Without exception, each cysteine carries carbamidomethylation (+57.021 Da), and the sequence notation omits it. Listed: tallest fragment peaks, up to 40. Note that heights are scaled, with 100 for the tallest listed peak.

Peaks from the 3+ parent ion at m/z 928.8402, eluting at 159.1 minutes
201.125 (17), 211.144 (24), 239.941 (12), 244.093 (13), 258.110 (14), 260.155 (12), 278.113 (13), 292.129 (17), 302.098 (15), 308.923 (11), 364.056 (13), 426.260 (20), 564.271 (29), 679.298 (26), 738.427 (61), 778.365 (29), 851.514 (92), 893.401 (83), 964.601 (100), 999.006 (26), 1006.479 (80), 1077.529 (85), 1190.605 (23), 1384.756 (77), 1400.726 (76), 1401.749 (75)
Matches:
1. HVLQFLLLYQEPLLALDVDSTNSR, 90%
PTMs: none | Formula: C127H202N32O38 | Monoisotopic mass: 2783.4858 Da | Bonds covered: 11 of 23 | Protein: P2X purinoceptor 7 (P2RX7, Q99572) | Protein's organism: Homo sapiens | Observed mass: 2783.499 Da | Residues whose order the peaks leave open: H1-L6, Y9-E11, P12-L13, S20-R24
Ion assignments: {"internal PL": 211.144, "internal QE": 258.110, "internal YQ": 292.129, "b7^2": 426.260, "y5": 564.271, "y6": 679.298, "b6": 738.427, "y7": 778.365, "b7": 851.514, "y8": 893.401, "b8": 964.601, "y9": 1006.479, "y10": 1077.529, "y11": 1190.605, "b11": 1384.756, "y13": 1400.726}

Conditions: Organism(s): Homo sapiens. The study asks which proteins human primary monocyte-derived macrophages secrete in extracellular vesicles during influenza A virus infection. Vesicles were isolated from macrophage culture supernatants and analysed by LC-MS/MS. Recorded for this sample: material: extracellular vesicles from monocyte-derived macrophages. Digestion enzyme: trypsin. Which fragmentation method? HCD.